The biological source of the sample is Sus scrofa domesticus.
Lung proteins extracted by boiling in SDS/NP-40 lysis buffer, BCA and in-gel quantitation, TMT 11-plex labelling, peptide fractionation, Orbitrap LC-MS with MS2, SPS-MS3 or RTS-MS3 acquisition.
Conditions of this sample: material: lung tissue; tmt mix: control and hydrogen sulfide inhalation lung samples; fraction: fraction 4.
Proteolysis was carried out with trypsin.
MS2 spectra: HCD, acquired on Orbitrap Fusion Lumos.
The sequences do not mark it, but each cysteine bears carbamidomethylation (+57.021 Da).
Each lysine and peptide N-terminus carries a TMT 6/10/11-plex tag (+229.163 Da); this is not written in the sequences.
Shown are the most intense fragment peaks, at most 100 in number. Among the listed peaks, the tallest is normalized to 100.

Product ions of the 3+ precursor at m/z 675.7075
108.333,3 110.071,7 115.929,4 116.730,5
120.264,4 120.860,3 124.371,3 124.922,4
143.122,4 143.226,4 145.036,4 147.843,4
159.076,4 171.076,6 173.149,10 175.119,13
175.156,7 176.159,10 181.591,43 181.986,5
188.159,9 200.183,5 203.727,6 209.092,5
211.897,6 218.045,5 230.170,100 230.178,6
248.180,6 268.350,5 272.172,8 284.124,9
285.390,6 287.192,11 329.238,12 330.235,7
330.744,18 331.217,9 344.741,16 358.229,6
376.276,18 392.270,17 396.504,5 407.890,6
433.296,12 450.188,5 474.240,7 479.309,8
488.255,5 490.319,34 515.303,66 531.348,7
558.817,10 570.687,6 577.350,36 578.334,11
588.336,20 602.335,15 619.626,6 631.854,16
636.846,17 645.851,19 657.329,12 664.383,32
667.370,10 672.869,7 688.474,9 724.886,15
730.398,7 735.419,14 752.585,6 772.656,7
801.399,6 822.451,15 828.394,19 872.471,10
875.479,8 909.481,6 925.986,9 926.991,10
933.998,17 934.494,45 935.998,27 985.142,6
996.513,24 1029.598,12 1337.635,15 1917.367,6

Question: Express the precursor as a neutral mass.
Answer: 2024.101 Da, found by subtracting 1.00728 from the m/z and multiplying the difference by 3.

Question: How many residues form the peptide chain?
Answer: 14 residues long.

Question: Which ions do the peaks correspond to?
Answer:
376.276 y(1)
433.296 y(2)
490.319 y(3)
577.350 y(4)
664.383 y(5)
735.419 y(6)
822.451 y(7)
909.481 y(8)
996.513 y(9)
1337.635 y(12)
331.217 b(1)
688.474 b(2)
344.741 b(2)^2+
1029.598 b(5)
515.303 b(5)^2+
558.817 b(6)^2+
602.335 b(7)^2+
645.851 b(8)^2+
724.886 b(10)^2+
636.846 b(8)-H2O^2+
230.170 tag ion

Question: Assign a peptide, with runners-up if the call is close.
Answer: TKPEN(+0.98)SSSASSGGK, 0.98

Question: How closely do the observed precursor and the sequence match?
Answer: That is an error of +0.6 ppm, since the calculated m/z is 675.7071.

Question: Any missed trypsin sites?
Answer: No missed cleavages.